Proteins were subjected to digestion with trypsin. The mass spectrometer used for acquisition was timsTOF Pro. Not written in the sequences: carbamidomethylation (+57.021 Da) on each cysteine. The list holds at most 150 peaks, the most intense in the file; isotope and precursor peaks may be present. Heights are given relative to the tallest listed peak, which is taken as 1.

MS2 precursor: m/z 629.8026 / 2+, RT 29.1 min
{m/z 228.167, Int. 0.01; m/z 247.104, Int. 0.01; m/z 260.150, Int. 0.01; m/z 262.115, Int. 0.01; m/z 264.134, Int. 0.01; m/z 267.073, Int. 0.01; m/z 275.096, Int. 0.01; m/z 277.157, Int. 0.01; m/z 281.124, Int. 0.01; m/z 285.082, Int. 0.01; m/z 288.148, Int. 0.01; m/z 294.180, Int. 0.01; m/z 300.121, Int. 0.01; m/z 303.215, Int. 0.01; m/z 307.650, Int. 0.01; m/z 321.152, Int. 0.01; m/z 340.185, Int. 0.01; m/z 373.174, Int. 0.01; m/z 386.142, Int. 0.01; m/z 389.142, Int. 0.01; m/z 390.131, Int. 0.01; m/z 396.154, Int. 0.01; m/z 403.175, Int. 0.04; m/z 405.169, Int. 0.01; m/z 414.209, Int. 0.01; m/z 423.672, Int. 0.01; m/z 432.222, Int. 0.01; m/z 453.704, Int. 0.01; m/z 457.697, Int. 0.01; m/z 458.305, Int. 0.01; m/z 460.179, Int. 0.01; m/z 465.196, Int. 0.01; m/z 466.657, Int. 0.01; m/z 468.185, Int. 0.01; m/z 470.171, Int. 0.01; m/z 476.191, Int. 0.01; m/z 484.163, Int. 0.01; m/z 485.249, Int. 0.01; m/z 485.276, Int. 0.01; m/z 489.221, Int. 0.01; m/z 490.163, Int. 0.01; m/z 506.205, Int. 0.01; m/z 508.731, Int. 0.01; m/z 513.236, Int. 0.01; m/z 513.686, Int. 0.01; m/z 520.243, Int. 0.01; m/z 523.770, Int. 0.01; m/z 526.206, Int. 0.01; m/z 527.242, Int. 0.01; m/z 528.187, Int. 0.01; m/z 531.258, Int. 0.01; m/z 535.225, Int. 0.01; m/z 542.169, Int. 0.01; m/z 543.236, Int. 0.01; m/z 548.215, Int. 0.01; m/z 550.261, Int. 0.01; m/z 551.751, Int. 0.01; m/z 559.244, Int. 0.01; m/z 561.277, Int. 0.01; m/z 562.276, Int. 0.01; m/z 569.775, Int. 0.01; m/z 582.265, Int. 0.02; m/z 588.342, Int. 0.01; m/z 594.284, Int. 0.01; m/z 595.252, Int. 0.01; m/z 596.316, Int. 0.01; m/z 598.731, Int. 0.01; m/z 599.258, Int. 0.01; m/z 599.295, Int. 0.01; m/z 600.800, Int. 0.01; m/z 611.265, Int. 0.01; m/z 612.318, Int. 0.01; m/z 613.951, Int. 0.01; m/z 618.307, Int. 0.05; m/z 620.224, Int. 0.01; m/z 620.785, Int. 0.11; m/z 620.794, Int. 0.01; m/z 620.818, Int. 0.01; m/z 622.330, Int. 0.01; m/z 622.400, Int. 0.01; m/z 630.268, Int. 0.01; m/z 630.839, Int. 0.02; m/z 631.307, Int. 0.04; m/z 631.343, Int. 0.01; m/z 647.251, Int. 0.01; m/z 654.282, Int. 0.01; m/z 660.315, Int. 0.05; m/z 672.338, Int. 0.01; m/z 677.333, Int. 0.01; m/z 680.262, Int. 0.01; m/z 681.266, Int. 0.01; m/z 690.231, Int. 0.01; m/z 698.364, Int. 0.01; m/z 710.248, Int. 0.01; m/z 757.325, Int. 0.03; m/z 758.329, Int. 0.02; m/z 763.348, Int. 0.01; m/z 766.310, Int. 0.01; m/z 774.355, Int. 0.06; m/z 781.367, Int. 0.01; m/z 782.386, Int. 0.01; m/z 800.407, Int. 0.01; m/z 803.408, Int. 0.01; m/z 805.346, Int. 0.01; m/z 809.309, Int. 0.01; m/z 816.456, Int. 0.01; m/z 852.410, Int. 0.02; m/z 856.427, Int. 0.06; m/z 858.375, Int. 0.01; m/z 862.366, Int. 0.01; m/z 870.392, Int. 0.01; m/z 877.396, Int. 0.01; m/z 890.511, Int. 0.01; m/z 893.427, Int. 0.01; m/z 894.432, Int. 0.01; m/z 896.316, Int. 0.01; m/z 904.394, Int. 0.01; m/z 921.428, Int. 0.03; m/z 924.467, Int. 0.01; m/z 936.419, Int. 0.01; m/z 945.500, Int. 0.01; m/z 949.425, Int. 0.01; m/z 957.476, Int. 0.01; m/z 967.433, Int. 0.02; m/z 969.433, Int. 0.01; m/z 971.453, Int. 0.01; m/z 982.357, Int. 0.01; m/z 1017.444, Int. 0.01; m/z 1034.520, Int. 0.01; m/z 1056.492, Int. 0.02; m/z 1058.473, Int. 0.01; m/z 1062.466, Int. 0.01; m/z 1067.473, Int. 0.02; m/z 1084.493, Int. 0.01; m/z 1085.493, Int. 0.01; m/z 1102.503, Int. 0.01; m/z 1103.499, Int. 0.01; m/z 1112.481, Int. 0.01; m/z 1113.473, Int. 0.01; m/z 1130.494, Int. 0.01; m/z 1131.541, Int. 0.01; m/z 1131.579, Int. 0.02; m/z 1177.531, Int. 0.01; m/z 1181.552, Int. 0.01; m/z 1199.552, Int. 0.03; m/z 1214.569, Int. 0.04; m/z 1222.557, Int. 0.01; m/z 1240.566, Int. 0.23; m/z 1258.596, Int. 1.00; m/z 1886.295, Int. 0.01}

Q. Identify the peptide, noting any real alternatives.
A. RMDGTVNFYR [almost certain, 99%]

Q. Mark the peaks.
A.
ion	m/z
y3	485.249
y4	599.295
y5	698.364
y7	856.427
y8	971.453
y9	1102.503
y9^2	551.751
b2	288.148
b3	403.175
b5^2	281.124
b6	660.315
b7	774.355
b8	921.428
b9	1084.493
y2-17	321.152
y4-17	582.265
y6-17	782.386
b3-17	386.142
b5-18	543.236
b7-17	757.325
b8-17	904.394
b9-17	1067.473
a2	260.150
a8	893.427
a9	1056.492
precursor-18^2	620.794
precursor	1258.596
b7-17 isotope	758.329
b9 isotope	1085.493
y9 isotope	1103.499